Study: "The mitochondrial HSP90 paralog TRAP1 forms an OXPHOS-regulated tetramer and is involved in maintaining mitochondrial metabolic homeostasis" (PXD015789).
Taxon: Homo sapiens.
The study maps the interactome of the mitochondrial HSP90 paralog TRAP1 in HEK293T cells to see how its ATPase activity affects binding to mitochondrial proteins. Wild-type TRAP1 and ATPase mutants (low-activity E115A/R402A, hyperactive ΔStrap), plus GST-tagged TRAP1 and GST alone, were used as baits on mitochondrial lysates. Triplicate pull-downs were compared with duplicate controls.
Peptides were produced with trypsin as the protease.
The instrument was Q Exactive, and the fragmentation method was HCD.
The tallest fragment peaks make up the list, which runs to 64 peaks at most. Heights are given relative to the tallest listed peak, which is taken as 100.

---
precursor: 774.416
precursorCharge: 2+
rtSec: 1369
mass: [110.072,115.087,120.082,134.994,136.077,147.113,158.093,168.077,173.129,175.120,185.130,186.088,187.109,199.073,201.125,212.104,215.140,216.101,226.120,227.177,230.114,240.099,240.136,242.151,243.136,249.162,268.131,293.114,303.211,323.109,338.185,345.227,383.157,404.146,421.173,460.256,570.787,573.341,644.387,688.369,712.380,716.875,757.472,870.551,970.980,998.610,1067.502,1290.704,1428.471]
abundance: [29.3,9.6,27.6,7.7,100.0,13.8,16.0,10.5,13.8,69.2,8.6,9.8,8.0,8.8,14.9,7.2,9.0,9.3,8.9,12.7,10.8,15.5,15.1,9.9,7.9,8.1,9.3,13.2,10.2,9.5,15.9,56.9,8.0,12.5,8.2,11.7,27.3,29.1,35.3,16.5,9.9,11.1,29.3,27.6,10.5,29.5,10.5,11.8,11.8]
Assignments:
mz,ion
147.113,y_1 +K
303.211,y_2 +R
573.341,y_4 +K[+27.9949]N
644.387,y_5 +A
757.472,y_6 +I
870.551,y_7 +L
998.610,y_8 +Q
1290.704,y_10 +YE
421.173,b_3 +QEY
240.099,b_2-H2O
404.146,b_3-NH3
230.114,a_2
136.077,Y immonium
Candidate: QEYEQLIAK[+27.9949]NRK
Confidence: probable, 90%
Could also be: none
Formula: C67H110N20O22 | Theoretical neutral mass: 1546.8104 Da | Share of listed intensity explained: 38% | Bonds covered: 9 of 11 | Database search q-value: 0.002 | Protein match: Keratin, type I cytoskeletal 9 (KRT9, P35527) | Taxon: Homo sapiens | Residues whose order the peaks leave open: Q1-E2, K9-N10